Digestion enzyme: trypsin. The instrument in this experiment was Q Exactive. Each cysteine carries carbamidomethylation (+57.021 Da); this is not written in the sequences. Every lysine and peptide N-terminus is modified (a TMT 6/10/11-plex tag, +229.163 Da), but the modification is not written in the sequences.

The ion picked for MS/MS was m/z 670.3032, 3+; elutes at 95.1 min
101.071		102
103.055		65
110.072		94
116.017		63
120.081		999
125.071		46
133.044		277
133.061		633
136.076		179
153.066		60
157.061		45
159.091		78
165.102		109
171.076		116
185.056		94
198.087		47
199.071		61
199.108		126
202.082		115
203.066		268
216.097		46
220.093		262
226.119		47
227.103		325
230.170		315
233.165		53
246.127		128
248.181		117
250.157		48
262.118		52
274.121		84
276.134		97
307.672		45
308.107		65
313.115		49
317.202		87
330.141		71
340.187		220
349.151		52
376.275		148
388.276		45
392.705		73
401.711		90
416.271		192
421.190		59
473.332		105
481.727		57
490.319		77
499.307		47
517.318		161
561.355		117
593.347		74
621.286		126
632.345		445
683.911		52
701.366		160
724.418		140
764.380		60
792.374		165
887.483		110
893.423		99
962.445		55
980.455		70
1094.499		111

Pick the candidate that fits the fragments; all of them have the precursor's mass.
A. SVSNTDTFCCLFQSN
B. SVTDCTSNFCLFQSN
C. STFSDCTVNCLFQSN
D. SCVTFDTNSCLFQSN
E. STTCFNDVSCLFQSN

SVTDCTSNFCLFQSN, listed as B. Matches among the b and y ions: 4 for A, 10 for B, 3 for C, 3 for D and 3 for E.

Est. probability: 99%
Matched peaks: Q immonium 101.071, F immonium 120.081, C(cam) immonium 133.044, y1 133.061, int(QS-H2O) 198.087, y2-H2O 202.082, y2-NH3 203.066, int(QS) 216.097, y2 220.093, tag ion 230.170, int(CL-CO) 246.127, int(NF) 262.118, int(CL) 274.121, int(FQ) 276.134, int(FC) 308.107, b1 317.202, y3-H2O 330.141, int(SNF) 349.151, a2 388.276, b2 416.271, int(FCL) 421.190, b3-H2O 499.307, b3 517.318, b4 632.345, a5 764.380, b5 792.374, b6 893.423, b7-H2O 962.445, b7 980.455, b8 1094.499